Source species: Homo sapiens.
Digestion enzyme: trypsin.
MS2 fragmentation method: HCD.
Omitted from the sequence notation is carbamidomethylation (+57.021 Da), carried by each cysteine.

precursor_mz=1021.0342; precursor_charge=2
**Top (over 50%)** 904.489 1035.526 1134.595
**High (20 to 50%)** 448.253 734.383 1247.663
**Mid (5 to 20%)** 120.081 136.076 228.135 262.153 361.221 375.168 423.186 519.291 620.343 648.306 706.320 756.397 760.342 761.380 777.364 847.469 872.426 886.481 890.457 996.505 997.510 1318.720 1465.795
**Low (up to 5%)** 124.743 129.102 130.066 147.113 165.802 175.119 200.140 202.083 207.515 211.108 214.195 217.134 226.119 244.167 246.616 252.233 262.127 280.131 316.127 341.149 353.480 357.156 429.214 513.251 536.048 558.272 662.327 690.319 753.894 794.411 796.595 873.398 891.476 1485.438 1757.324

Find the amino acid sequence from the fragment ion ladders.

In neutral form, the 2+ precursor at m/z 1021.0342 has a mass of 2040.054 Da.

y series, read from the C-terminus, beginning at water plus a proton (19.018):
y1 175.119: +156.101 = R
y2 262.153: +87.034 = S
y3 361.221: +99.068 = V
y4 448.253: +87.032 = S
y5 519.291: +71.038 = A
y6 620.343: +101.052 = T
y7 734.383: +114.040 = N
y8 847.469: +113.086 = L/I
y9 904.489: +57.020 = G
y10 1035.526: +131.037 = M
y11 1134.595: +99.069 = V
y13 1318.720: +184.125 = a gap that may be A + L/I (this step gives no order)
y14 1465.795: +147.075 = F
The gap from the last y ion to the whole peptide (MH+) is 575.27, which corresponds to residues left unassigned

b-ion series, N-terminus onward, starting at 1.007 (a proton):
b2 228.135: +227.128 = a gap that may be A + R, or L/I + N, or Q + V (this step gives no order)
b4 429.214: +201.079 = a gap that may be N + S (this step gives no order)

Across the two ladders, b 429.214 to the complement of y 1465.795: 147.06 = F

These steps get as far as <227.128><201.079>FF<184.125>VMGLNTASVSR, leaving the gaps open. L is written for L/I.

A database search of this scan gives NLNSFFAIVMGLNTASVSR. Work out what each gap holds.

The gap of 227.128 is NL, calculated 227.127.
The gap of 201.079 is NS, calculated 201.075.
The gap of 184.125 is AI, calculated 184.121.
Its calculated mass is 2040.046 Da, and the precursor gives 2040.054.

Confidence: 99%
Peak labels:
- immonium F, 120.08
- y1, 175.12
- a2, 200.14
- internal NS, 202.08
- b2-NH3, 211.11
- b2, 228.14
- y2, 262.15
- y3, 361.22
- b4, 429.21
- y4, 448.25
- y5, 519.29
- b5-H2O, 558.27
- y6, 620.34
- b6-NH3, 706.32
- y7, 734.38
- b7-NH3, 777.36
- y8, 847.47
- y9-H2O, 886.48
- b8-NH3, 890.46
- y9, 904.49
- y10, 1035.53
- y11, 1134.60
- y13, 1318.72
- y14, 1465.80